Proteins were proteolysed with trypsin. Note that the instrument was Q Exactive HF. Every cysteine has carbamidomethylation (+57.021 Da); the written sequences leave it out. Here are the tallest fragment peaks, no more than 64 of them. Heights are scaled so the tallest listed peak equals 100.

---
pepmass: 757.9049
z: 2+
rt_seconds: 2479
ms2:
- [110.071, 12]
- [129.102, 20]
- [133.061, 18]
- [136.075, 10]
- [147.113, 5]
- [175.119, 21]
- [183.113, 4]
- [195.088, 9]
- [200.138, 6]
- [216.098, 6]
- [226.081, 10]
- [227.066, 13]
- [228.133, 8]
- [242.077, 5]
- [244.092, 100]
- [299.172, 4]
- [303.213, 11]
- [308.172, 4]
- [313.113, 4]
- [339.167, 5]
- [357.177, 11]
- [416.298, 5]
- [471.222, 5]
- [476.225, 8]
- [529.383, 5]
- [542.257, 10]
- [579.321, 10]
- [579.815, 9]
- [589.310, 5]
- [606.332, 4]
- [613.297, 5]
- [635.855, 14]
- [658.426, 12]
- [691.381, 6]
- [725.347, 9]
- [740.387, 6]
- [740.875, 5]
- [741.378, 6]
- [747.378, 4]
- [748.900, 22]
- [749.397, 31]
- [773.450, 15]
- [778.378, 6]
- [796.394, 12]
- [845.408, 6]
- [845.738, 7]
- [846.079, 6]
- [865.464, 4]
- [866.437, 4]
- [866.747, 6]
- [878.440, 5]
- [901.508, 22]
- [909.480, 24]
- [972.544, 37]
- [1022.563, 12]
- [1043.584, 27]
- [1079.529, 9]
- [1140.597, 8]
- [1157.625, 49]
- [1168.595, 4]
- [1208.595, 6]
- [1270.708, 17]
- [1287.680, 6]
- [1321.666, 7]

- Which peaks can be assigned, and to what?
  175.119 y1 +R | 725.347 y6 | 796.394 y7 +A | 909.480 y8 +L | 1022.563 y9 +I | 1287.680 y11 +QH | 228.133 b2 +QV | 606.332 b5 +QHI | 778.378 y7-H2O | 339.167 b3-NH3 | 476.225 b4-NH3 | 589.310 b5-NH3 | 200.138 a2 | 748.900 prec-H2O^2+ | 749.397 prec-NH3^2+ | 110.071 imm(H)

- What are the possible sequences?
  QVQHILASTFSQR (confidence 0.95)
Probably co-isolated: DQINAAQDELIKR (2+), giving 244.092 b2 | 303.213 y2 | 357.177 b3 | 416.298 y3 | 471.222 b4 | 529.383 y4 | 542.257 b5 | 613.297 b6 | 658.426 y5 | 773.450 y6 | 901.508 y7 | 972.544 y8 | 1043.584 y9 | 1157.625 y10 | 1270.708 y11